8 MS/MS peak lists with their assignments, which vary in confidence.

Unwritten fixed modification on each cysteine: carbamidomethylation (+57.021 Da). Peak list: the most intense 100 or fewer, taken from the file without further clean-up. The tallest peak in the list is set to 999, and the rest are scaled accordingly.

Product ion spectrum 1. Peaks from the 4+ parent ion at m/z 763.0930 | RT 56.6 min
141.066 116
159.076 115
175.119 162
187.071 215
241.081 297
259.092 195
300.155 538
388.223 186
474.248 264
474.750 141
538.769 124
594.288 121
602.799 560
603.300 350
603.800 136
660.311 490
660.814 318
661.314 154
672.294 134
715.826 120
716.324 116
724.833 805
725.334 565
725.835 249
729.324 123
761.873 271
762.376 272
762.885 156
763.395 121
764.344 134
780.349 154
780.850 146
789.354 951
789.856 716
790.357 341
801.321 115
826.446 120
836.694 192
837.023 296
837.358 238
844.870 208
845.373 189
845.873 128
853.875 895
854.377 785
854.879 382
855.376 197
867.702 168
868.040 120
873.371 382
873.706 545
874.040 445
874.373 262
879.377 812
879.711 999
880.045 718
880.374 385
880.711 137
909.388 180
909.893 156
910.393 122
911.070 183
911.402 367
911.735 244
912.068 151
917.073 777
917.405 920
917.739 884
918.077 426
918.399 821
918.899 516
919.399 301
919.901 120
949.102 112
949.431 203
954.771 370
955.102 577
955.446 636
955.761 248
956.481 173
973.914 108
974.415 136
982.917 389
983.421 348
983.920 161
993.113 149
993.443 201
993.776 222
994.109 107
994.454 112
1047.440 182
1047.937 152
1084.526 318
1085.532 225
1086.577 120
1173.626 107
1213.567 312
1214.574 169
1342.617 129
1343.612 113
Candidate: ADLLQREEEEEEEEDQEGDRETTIR picked at isotope +1
How sure: 90%
Observed mass: 3048.343 Da (M+1 peak)
Identified fragments: y1+ at 175.119 | y6++ at 388.223 | y8++ at 474.248 | y9++ at 538.769 | y10++ at 602.799 | y11++ at 660.311 | y12++ at 724.833 | y13++ at 789.354 | y14++ at 853.875 | y16++ at 982.917 | y17++ at 1047.440 | y20+++ at 836.694 | y21+++ at 879.377 | y22+++ at 917.073 | y23+++ at 954.771 | y23++++ at 716.324 | y24+++ at 993.113 | b2+ at 187.071 | b3+ at 300.155 | b7+ at 826.446 | b9+ at 1084.526 | b10+ at 1213.567 | b11+ at 1342.617 | y10-NH3++ at 594.288 | y12-H2O++ at 715.826 | y13-H2O++ at 780.349 | y14-H2O++ at 844.870 | y15-H2O++ at 909.388 | y16-H2O++ at 973.914 | a2+ at 159.076 | int. EE-H2O at 241.081 | int. EE at 259.092 | y8++ M+1 at 474.750 | y10++ M+1 at 603.300 | y10++ M+2 at 603.800 | y11++ M+1 at 660.814 | y11++ M+2 at 661.314 | y12++ M+1 at 725.334 | y12++ M+2 at 725.835 | y13-H2O++ M+1 at 780.850 | y13++ M+1 at 789.856 | y13++ M+2 at 790.357 | y20+++ M+1 at 837.023 | y20+++ M+2 at 837.358 | y14-H2O++ M+1 at 845.373 | y14-H2O++ M+2 at 845.873 | y14++ M+1 at 854.377 | y14++ M+2 at 854.879 | y14++ M+3 at 855.376 | y21+++ M+1 at 879.711 | y21+++ M+2 at 880.045 | y21+++ M+3 at 880.374 | y15-H2O++ M+1 at 909.893 | y15-H2O++ M+2 at 910.393 | y22+++ M+1 at 917.405 | y22+++ M+2 at 917.739 | y22+++ M+3 at 918.077 | y23+++ M+1 at 955.102 | y16-H2O++ M+1 at 974.415 | y16++ M+1 at 983.421 | y16++ M+2 at 983.920 | y24+++ M+1 at 993.443 | y24+++ M+2 at 993.776 | y24+++ M+3 at 994.109 | y17++ M+1 at 1047.937 | b9+ M+1 at 1085.532 | b10+ M+1 at 1214.574 | b11+ M+1 at 1343.612

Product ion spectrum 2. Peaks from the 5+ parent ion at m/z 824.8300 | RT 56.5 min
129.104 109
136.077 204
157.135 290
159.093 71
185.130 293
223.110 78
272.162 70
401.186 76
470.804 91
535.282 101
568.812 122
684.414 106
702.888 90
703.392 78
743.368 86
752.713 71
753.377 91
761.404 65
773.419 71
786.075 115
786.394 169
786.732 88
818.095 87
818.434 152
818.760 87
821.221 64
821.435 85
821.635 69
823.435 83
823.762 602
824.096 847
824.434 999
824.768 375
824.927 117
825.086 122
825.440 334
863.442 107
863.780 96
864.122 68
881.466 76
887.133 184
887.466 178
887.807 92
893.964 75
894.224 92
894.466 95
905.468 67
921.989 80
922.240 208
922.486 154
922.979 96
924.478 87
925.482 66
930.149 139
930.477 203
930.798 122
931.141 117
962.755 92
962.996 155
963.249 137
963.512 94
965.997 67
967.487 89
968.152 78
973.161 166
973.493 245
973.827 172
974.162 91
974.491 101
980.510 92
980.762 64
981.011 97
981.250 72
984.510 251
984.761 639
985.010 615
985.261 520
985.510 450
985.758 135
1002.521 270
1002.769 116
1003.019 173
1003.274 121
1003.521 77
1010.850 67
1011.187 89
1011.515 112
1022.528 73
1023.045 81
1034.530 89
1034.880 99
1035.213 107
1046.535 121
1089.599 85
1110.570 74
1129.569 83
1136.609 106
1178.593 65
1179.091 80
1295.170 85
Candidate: LASYLDKVQALEEANN(deam)DLENKIQDWYDKKGPAAIQK
How sure: 40%
Runners-up: LASYLDKVQALEEAN(deam)NDLENKIQDWYDKKGPAAIQK (prob. 25%); LASYLDKVQALEEANNDLEN(deam)KIQDWYDKKGPAAIQK (prob. 15%); LASYLDKVQALEEANNDLENKIQ(deam)DWYDKKGPAAIQK (prob. 5%)
The peaks do not settle the modification site.
Observed mass: 4119.114 Da
Identified fragments, taking the likeliest candidate: y7+ at 684.414 | y9++ at 470.804 | y12++ at 702.888 | y22++ at 1295.170 | y29+++ at 1110.570 | b2+ at 185.130 | b3+ at 272.162 | b10+ at 1089.599 | y1-H2O+ at 129.104 | b7-H2O+ at 773.419 | a2+ at 157.135 | precursor-H2O^5 at 821.221 | precursor-NH3^5 at 821.435 | immonium Y at 136.077 | immonium W at 159.093 | y12++ M+1 at 703.392 | precursor-NH3^5 M+1 at 821.635

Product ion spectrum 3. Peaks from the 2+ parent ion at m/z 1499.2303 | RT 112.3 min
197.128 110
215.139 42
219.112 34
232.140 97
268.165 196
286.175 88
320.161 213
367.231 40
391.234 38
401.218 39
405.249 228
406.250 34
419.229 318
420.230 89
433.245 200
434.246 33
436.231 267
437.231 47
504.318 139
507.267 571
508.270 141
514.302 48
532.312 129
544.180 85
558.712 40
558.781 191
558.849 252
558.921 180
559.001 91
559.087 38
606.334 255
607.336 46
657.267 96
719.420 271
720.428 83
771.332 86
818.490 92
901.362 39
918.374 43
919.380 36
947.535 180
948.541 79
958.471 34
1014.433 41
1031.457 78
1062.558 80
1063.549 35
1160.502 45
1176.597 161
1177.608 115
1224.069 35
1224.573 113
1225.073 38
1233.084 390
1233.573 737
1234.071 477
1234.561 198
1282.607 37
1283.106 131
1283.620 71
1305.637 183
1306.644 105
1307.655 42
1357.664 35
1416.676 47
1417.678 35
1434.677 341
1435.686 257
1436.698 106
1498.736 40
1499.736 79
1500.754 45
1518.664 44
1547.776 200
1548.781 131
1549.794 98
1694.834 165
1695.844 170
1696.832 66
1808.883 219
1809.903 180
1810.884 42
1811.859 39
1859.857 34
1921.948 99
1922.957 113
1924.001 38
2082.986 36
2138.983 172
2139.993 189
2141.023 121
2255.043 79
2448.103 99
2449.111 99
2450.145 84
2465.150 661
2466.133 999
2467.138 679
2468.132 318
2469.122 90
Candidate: ITAFVPNDGCLNFIEENDEVLVAGFGR picked at isotope +1
How sure: 90%
Observed mass: 2996.446 Da (M+1 peak)
Identified fragments: y2+ at 232.140 | y4+ at 436.231 | y5+ at 507.267 | y6+ at 606.334 | y7+ at 719.420 | y8+ at 818.490 | y9+ at 947.535 | y10+ at 1062.558 | y11+ at 1176.597 | y12+ at 1305.637 | y13+ at 1434.677 | y14+ at 1547.776 | y15+ at 1694.834 | y16+ at 1808.883 | y17+ at 1921.948 | y19+ at 2138.983 | y22+ at 2465.150 | y22++ at 1233.084 | y23++ at 1282.607 | b2+ at 215.139 | b3+ at 286.175 | b4+ at 433.245 | b5+ at 532.312 | y13-H2O+ at 1416.676 | y22-NH3+ at 2448.103 | y22-H2O++ at 1224.069 | y22-NH3++ at 1224.573 | b2-H2O+ at 197.128 | b3-H2O+ at 268.165 | b5-H2O+ at 514.302 | a4+ at 405.249 | a5+ at 504.318 | precursor++ at 1498.736 | int. AF at 219.112 | int. TAF at 320.161 | int. TAFV at 419.229 | int. PNDGC at 544.180 | int. PNDGCL at 657.267 | a4+ M+1 at 406.250 | int. TAFV M+1 at 420.230 | b4+ M+1 at 434.246 | y4+ M+1 at 437.231 | y5+ M+1 at 508.270 | y6+ M+1 at 607.336 | y7+ M+1 at 720.428 | y9+ M+1 at 948.541 | y11+ M+1 at 1177.608 | y22-NH3++ M+1 at 1225.073 | y23++ M+1 at 1283.106 | y12+ M+1 at 1306.644 | y12+ M+2 at 1307.655 | y13-H2O+ M+1 at 1417.678 | y13+ M+1 at 1435.686 | y13+ M+2 at 1436.698 | y14+ M+1 at 1548.781 | y14+ M+2 at 1549.794 | y15+ M+1 at 1695.844 | y17+ M+1 at 1922.957 | y19+ M+1 at 2139.993 | y22-NH3+ M+1 at 2449.111 | y22+ M+1 at 2466.133 | y22+ M+2 at 2467.138 | y22+ M+3 at 2468.132

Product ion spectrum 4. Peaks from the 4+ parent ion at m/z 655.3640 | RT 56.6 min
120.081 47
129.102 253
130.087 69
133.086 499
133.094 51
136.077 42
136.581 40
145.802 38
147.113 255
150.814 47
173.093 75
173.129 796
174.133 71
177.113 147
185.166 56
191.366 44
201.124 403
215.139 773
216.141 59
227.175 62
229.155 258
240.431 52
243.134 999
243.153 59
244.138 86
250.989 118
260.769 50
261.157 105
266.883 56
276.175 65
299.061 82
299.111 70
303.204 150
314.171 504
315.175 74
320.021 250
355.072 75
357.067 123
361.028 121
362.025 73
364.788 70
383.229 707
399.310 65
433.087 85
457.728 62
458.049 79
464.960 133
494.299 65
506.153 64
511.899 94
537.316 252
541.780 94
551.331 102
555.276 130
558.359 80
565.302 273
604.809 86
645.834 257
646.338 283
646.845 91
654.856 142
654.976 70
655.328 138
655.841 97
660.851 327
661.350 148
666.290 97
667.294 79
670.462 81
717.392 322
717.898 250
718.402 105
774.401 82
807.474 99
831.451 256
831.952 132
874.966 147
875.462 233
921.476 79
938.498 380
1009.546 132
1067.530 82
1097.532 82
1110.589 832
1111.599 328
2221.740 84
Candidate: KKVWINTSDIILVGLRDYQDNK
How sure: 90%
Observed mass: 2617.427 Da
Identified fragments: y1+ at 147.113 | y2+ at 261.157 | y11++ at 660.851 | y12++ at 717.392 | y14++ at 831.451 | y15++ at 874.966 | b2++ at 129.102 | y1-NH3+ at 130.087 | immonium Y at 136.077 | y11++ M+1 at 661.350 | y12++ M+1 at 717.898 | y12++ M+2 at 718.402 | y14++ M+1 at 831.952 | y15++ M+1 at 875.462

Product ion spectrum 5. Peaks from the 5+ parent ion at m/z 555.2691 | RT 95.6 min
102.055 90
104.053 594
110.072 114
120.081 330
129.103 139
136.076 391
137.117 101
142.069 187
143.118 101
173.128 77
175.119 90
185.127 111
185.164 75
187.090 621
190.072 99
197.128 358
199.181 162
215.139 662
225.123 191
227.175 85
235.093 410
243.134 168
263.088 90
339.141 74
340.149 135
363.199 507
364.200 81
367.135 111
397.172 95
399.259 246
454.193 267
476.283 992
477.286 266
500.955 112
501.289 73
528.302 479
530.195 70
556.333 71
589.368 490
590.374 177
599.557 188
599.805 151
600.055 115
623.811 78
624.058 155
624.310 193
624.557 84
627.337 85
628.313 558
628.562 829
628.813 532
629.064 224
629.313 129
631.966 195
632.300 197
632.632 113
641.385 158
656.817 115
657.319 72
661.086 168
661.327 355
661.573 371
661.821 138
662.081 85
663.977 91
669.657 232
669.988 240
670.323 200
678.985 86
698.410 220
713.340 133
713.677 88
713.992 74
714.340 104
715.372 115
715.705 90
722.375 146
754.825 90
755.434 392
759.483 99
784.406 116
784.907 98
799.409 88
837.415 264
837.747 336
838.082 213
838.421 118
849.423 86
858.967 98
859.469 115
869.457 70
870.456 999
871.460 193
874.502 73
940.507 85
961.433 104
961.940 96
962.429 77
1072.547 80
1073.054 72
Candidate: MMN(deam)GGHYTYSENRVEKDGLILTSR
How sure: 95%
Observed mass: 2771.309 Da
Identified fragments: y1+ at 175.119 | y3+ at 363.199 | y4+ at 476.283 | y5+ at 589.368 | y7+ at 759.483 | y8+ at 874.502 | y13+++ at 500.955 | y15++ at 858.967 | y16++ at 940.507 | y16+++ at 627.337 | y18++ at 1072.547 | y18+++ at 715.372 | y22+++ at 837.415 | b2+ at 263.088 | a2+ at 235.093 | int. N(deam)GGH at 367.135 | immonium E at 102.055 | immonium M at 104.053 | immonium H at 110.072 | immonium Y at 136.076 | y3+ M+1 at 364.200 | y4+ M+1 at 477.286 | y13+++ M+1 at 501.289 | y5+ M+1 at 590.374 | y18+++ M+1 at 715.705 | y22+++ M+1 at 837.747 | y22+++ M+2 at 838.082 | y22+++ M+3 at 838.421 | y15++ M+1 at 859.469 | y18++ M+1 at 1073.054

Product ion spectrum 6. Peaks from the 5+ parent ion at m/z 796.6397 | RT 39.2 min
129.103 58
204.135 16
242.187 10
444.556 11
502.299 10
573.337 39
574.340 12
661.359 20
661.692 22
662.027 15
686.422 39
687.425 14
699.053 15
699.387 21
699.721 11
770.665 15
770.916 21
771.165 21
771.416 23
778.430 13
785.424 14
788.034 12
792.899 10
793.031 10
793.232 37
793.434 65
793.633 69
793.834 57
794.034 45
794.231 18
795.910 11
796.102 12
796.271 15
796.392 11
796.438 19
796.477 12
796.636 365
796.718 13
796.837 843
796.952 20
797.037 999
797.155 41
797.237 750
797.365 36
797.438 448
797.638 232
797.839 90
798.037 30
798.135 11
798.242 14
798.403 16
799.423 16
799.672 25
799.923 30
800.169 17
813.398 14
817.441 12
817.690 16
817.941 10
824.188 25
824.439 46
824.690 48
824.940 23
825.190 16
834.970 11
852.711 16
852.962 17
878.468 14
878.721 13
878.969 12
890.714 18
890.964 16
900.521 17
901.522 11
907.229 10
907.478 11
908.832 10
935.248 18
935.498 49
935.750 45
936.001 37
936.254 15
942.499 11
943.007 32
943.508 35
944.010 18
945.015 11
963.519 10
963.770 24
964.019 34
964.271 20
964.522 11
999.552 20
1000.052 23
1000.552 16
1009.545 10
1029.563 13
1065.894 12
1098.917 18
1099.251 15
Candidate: KILDSVGIEADDDRLNKVISELNGKNIEDVIAQGIGK
How sure: 99%
Observed mass: 3978.162 Da
Identified fragments: y2+ at 204.135 | y5+ at 502.299 | y6+ at 573.337 | y7+ at 686.422 | y9+ at 900.521 | y10+ at 1029.563 | y15++ at 778.430 | y16++ at 834.970 | y18++ at 943.007 | y19++ at 999.552 | b2+ at 242.187 | b18+++ at 661.359 | b19+++ at 699.053 | y1-H2O+ at 129.103 | precursor-H2O^5 at 793.031 | precursor-NH3^5 at 793.232 | precursor^5 at 796.636 | y6+ M+1 at 574.340 | b18+++ M+1 at 661.692 | b18+++ M+2 at 662.027 | y7+ M+1 at 687.425 | b19+++ M+1 at 699.387 | b19+++ M+2 at 699.721 | precursor-NH3^5 M+1 at 793.434 | precursor-NH3^5 M+2 at 793.633 | precursor-NH3^5 M+3 at 793.834 | precursor^5 M+1 at 796.837 | precursor^5 M+2 at 797.037 | precursor^5 M+3 at 797.237 | y9+ M+1 at 901.522 | y18++ M+1 at 943.508 | y18++ M+2 at 944.010 | y19++ M+1 at 1000.052 | y19++ M+2 at 1000.552

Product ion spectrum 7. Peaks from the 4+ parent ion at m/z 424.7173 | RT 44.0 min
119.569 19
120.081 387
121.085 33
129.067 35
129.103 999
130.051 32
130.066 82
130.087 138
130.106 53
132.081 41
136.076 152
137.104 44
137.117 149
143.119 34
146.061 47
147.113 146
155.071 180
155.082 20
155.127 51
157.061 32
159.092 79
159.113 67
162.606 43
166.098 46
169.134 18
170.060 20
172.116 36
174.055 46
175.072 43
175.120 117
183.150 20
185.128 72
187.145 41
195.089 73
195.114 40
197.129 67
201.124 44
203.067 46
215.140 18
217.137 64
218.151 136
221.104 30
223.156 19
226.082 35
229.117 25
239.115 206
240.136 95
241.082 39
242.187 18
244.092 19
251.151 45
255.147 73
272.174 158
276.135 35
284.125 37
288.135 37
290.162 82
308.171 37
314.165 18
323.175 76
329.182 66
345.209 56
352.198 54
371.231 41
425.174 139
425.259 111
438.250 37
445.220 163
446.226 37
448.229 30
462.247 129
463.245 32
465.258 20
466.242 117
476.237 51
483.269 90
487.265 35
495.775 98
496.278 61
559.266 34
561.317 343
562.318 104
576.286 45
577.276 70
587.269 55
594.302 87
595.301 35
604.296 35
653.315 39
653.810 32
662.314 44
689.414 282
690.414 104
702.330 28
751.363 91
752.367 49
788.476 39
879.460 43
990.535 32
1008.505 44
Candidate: MLKEWEKFQEEAK
How sure: 99%
Observed mass: 1694.840 Da
Identified fragments: y1+ at 147.113 | y2+ at 218.151 | y4+ at 476.237 | y5+ at 604.296 | y6+ at 751.363 | y7+ at 879.460 | y8+ at 1008.505 | y10++ at 662.314 | y1-H2O+ at 129.103 | y1-NH3+ at 130.087 | y2-NH3+ at 201.124 | y3-H2O+ at 329.182 | y5-NH3+ at 587.269 | y10-H2O++ at 653.315 | a2+ at 217.137 | int. LKE at 371.231 | immonium F at 120.081 | immonium W at 159.092 | immonium F M+1 at 121.085 | y6+ M+1 at 752.367

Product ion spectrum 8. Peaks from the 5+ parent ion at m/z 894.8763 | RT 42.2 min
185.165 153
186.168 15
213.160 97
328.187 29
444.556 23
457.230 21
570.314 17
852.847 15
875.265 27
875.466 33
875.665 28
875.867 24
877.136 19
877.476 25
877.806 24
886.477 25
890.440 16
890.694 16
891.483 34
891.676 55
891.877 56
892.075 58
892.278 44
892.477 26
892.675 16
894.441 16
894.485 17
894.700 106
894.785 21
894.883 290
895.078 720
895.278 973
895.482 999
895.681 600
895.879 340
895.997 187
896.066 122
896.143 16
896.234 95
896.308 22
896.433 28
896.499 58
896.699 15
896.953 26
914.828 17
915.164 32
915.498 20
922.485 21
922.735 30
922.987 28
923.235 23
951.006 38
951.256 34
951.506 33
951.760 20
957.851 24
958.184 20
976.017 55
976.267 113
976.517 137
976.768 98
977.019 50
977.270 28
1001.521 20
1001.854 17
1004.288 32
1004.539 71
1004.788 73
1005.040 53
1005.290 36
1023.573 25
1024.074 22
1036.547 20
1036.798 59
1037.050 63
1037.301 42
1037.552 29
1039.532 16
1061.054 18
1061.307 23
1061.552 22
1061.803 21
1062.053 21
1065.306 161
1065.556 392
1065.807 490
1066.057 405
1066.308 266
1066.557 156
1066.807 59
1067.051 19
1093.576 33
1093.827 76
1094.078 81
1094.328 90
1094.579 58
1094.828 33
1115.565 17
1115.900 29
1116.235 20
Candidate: VLDELTLARTDLEMQIEGLKEELAYLKKNHEEEISTLR
How sure: 90%
Observed mass: 4469.345 Da
Identified fragments: y17++ at 1037.050 | y22+++ at 877.136 | y23+++ at 914.828 | b2+ at 213.160 | b3+ at 328.187 | b4+ at 457.230 | b5+ at 570.314 | a2+ at 185.165 | a2+ M+1 at 186.168 | y22+++ M+1 at 877.476 | y22+++ M+2 at 877.806 | y23+++ M+1 at 915.164 | y23+++ M+2 at 915.498 | y17++ M+1 at 1037.552

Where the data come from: Species sampled: Homo sapiens. Peptides were generated by digestion with trypsin. Precursor fragmentation: HCD.